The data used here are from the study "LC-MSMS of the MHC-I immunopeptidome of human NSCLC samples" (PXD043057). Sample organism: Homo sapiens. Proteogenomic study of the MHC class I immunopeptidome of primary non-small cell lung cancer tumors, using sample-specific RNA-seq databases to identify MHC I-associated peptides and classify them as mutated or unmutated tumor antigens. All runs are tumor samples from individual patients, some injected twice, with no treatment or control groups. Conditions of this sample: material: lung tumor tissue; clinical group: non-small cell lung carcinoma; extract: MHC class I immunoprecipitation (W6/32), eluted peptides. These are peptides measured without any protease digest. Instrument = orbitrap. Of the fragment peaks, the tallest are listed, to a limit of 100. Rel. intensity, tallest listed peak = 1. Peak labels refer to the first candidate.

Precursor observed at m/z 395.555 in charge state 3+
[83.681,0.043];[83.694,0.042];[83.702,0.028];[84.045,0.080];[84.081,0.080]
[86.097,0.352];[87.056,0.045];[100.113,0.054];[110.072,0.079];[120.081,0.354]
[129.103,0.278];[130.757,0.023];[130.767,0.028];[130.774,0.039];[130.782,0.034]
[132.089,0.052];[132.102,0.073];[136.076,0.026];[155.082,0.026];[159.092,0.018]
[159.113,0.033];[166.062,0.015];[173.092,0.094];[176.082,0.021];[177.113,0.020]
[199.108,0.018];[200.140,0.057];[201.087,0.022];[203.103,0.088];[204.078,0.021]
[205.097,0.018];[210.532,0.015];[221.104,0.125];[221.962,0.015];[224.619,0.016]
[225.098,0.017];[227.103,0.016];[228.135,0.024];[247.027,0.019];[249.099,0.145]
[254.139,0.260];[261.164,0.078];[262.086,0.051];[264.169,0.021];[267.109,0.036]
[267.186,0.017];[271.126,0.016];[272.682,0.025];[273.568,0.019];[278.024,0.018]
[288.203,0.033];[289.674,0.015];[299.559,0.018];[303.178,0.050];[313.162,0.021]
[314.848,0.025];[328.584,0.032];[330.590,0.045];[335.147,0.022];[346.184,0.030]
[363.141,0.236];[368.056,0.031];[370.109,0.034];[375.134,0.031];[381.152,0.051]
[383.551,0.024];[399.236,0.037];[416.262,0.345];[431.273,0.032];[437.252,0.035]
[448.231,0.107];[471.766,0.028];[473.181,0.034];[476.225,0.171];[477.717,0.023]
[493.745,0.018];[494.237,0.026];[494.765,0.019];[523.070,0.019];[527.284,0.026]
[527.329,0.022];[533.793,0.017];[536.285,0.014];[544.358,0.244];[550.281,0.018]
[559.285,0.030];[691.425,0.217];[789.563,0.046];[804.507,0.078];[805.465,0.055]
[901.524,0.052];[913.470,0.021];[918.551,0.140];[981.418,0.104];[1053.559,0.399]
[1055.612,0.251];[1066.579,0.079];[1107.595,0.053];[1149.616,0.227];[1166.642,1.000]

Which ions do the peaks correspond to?
y1 +L at 132.10, y2 +R at 288.20, y3 +Q at 416.26, y4 +K at 544.36, y4^2+ at 272.68, y5 +F at 691.43, y6 +L at 804.51, y7 +N at 918.55, y8 +H at 1055.61, b2 +EH at 267.11, b3 +N at 381.15, b4 +L at 494.24, b8 at 1053.56, b8^2+ at 527.28, y3-NH3 at 399.24, y4-NH3 at 527.33, y4-NH3^2+ at 264.17, y7-NH3 at 901.52, b2-H2O at 249.10, b3-H2O at 363.14, b4-H2O at 476.23, int. NL-CO at 200.14, int. NL at 228.14, immonium E-H2O at 84.05, immonium K-NH3 at 84.08, immonium L/I at 86.10, immonium N at 87.06, immonium H at 110.07, immonium F at 120.08

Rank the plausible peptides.
EHNLFKQRL
Est. probability: 99%

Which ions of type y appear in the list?
y1, y2, y3, y4, y5, y6, y7 and y8.

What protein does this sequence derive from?
Endoplasmic reticulum-Golgi intermediate compartment protein 3 (ERGIC3, Q9Y282), residues 100 to 108.

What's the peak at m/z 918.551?
Ion y7 is the peak at m/z 918.551: the last 7 residues (NLFKQRL), charge 1+.